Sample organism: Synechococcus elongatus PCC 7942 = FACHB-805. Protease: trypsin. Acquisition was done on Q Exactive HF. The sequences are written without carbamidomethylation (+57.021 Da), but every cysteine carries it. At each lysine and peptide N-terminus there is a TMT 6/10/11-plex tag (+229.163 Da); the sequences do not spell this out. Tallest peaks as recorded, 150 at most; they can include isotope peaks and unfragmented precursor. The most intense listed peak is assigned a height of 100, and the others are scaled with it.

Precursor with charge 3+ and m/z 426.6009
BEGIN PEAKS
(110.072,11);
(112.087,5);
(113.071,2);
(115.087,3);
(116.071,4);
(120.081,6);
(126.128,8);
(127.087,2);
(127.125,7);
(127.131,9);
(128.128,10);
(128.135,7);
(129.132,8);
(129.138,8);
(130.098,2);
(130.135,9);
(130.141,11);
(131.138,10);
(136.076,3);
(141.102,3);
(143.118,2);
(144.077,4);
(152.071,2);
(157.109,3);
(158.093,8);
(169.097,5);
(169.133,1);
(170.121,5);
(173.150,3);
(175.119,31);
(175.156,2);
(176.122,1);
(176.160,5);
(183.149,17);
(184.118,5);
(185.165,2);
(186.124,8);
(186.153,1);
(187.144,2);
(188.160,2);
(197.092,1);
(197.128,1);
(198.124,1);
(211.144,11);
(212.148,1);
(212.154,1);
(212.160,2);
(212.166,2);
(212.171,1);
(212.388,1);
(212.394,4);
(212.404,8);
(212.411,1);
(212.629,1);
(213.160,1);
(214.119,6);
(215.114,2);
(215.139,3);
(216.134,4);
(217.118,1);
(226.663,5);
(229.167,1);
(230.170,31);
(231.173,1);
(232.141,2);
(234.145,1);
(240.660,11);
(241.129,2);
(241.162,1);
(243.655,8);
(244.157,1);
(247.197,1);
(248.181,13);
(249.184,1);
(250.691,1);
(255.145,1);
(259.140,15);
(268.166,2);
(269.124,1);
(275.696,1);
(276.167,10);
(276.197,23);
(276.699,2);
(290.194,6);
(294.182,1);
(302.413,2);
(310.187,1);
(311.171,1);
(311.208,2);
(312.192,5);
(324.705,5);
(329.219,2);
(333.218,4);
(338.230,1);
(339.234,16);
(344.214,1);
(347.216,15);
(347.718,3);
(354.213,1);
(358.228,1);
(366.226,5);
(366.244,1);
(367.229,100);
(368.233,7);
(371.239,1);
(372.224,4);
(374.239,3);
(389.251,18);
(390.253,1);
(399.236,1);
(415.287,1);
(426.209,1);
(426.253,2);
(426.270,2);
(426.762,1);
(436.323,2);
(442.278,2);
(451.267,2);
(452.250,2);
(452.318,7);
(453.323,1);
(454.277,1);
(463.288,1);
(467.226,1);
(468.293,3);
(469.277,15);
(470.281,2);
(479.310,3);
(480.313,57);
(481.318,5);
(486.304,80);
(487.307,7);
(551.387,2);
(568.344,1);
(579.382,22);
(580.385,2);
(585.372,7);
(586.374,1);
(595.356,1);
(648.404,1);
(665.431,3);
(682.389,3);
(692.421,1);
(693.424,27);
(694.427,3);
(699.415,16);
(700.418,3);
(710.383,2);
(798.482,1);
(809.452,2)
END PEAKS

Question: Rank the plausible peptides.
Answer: HLVNVPLTR - very strong, 99%

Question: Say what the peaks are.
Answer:
mz,ion
367.23,b1
486.30,y4
480.31,b2
230.17,cleaved tag
175.12,y1
693.42,b4
579.38,b3
389.25,y3
183.15,int PL-CO
699.42,y6
339.23,a1
259.14,y2-NH3
347.22,b4++
469.28,y4-NH3
211.14,int PL
130.14,reporter
110.07,Imm-H
240.66,b2++
131.14,reporter
128.13,reporter
276.17,y2
130.14,reporter
127.13,reporter
129.14,reporter
243.66,y4++
158.09,y1-NH3
126.13,reporter
186.12,y3-H2O++
129.13,reporter
487.31,y4 13C
452.32,a2
128.14,reporter
127.13,reporter
585.37,y5
368.23,b1 13C
214.12,int VN
290.19,b3++
481.32,b2 13C
312.19,int PLT
184.12,b1++
112.09,Imm-R-NH3
372.22,y3-NH3
468.29,y4-H2O
694.43,b4 13C
347.72,b4++ 13C
682.39,y6-NH3
665.43,a4
157.11,y1-H2O
215.14,int LT
700.42,y6 13C
185.17,int LV-CO
426.27,int LVNV
580.39,b3 13C
551.39,a3
187.14,int LT-CO
470.28,y4-NH3 13C
212.15,int PL 13C
231.17,cleaved tag 13C
294.18,int PLT-H2O
390.25,y3 13C
244.16,y4++ 13C
213.16,int LV
197.13,int VP
169.13,int VP-CO
371.24,y3-H2O
568.34,y5-NH3
798.48,y7
586.37,y5 13C
241.16,b2++ 13C
311.17,int NVP
453.32,a2 13C
176.12,y1 13C

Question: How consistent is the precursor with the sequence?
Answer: -0.8 ppm, based on a calculated m/z of 426.6012.

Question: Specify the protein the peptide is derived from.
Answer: Small ribosomal subunit protein uS5 (rpsE, Q31L23), residues 84 to 92.

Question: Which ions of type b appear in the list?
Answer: b1, b2, b3 and b4.

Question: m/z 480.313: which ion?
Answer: m/z 480.313 is assigned as b2, that is, the first 2 residues (HL), charge 1+.